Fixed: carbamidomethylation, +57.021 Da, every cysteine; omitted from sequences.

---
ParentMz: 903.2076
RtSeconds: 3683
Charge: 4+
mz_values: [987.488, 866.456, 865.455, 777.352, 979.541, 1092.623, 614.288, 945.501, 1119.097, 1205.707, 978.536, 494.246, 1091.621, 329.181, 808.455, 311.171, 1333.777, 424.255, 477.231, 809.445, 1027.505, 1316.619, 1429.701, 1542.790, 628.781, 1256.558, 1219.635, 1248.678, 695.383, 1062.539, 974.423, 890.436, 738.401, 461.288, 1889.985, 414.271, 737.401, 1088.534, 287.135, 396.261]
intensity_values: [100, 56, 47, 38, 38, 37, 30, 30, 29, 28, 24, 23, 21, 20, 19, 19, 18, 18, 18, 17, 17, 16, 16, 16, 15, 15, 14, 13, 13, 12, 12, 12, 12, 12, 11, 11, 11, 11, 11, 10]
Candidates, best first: no confident match

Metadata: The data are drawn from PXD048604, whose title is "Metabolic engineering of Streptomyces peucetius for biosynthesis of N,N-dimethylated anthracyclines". Origin (species): Streptomyces peucetius subsp. caesius. Digestion was done with trypsin. Instrument = Q Exactive HF; fragmentation = HCD.